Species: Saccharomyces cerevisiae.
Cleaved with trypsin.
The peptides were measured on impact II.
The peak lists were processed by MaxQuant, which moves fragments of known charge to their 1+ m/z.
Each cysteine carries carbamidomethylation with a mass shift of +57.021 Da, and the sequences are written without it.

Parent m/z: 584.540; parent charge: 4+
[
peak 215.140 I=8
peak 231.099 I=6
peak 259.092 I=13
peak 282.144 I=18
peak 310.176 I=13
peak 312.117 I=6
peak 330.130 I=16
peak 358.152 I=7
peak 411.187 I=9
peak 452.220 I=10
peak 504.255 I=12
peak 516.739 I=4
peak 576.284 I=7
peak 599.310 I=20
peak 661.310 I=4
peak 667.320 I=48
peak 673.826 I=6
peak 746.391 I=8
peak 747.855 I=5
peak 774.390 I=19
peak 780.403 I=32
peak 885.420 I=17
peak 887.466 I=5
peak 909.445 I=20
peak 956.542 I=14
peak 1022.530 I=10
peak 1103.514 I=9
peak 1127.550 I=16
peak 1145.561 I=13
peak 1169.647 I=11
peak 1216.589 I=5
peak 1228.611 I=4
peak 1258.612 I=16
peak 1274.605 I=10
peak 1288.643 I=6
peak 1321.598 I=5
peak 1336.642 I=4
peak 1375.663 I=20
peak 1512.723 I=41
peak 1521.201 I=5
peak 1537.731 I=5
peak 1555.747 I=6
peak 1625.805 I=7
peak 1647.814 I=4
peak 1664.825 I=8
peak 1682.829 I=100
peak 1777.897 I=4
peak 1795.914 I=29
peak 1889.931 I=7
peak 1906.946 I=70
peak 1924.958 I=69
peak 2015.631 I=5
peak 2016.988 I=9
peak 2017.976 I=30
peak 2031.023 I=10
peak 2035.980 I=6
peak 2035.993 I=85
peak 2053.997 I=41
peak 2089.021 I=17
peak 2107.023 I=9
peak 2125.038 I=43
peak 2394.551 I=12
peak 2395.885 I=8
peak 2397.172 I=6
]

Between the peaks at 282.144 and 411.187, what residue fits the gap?
gap=129.043; residue=glutamate (E); residue mass=129.043

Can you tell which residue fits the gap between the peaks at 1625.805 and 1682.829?
That is a gap of 57.024, so it matches glycine (G) (residue mass 57.021).

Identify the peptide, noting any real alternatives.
{"[Gln->pyro-Glu]-QVAEELGIHSHELELYGHYK": 0.99}

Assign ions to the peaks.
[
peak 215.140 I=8 [unknown]
peak 231.099 I=6 [internal EE-CO]
peak 259.092 I=13 [internal EE]
peak 282.144 I=18 [b3]
peak 310.176 I=13 [y2]
peak 312.117 I=6 [internal AEE-H2O]
peak 330.130 I=16 [internal AEE]
peak 358.152 I=7 [internal YGH]
peak 411.187 I=9 [b4]
peak 452.220 I=10 [unknown]
peak 504.255 I=12 [y4]
peak 516.739 I=4 [unknown]
peak 576.284 I=7 [y9 2+]
peak 599.310 I=20 [y15 3+]
peak 661.310 I=4 [unknown]
peak 667.320 I=48 [y5]
peak 673.826 I=6 [unknown]
peak 746.391 I=8 [unknown]
peak 747.855 I=5 [y12-H2O 2+]
peak 774.390 I=19 [unknown]
peak 780.403 I=32 [y6]
peak 885.420 I=17 [unknown]
peak 887.466 I=5 [unknown]
peak 909.445 I=20 [y7]
peak 956.542 I=14 [unknown]
peak 1022.530 I=10 [y8]
peak 1103.514 I=9 [unknown]
peak 1127.550 I=16 [unknown]
peak 1145.561 I=13 [unknown]
peak 1169.647 I=11 [unknown]
peak 1216.589 I=5 [unknown]
peak 1228.611 I=4 [unknown]
peak 1258.612 I=16 [unknown]
peak 1274.605 I=10 [unknown]
peak 1288.643 I=6 [y10]
peak 1321.598 I=5 [unknown]
peak 1336.642 I=4 [unknown]
peak 1375.663 I=20 [y11]
peak 1512.723 I=41 [y12]
peak 1521.201 I=5 [unknown]
peak 1537.731 I=5 [b14-H2O]
peak 1555.747 I=6 [b14]
peak 1625.805 I=7 [y13]
peak 1647.814 I=4 [unknown]
peak 1664.825 I=8 [y14-H2O]
peak 1682.829 I=100 [y14]
peak 1777.897 I=4 [y15-H2O]
peak 1795.914 I=29 [y15]
peak 1889.931 I=7 [unknown]
peak 1906.946 I=70 [y16-H2O]
peak 1924.958 I=69 [y16]
peak 2015.631 I=5 [unknown]
peak 2016.988 I=9 [unknown]
peak 2017.976 I=30 [unknown]
peak 2031.023 I=10 [unknown]
peak 2035.980 I=6 [unknown]
peak 2035.993 I=85 [y17-H2O]
peak 2053.997 I=41 [y17]
peak 2089.021 I=17 [unknown]
peak 2107.023 I=9 [y18-H2O]
peak 2125.038 I=43 [y18]
peak 2394.551 I=12 [unknown]
peak 2395.885 I=8 [unknown]
peak 2397.172 I=6 [unknown]
]

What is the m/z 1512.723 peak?
m/z: 1512.723 | Ion: y12 | Description: the last 12 residues (HSHELELYGHYK), charge 1+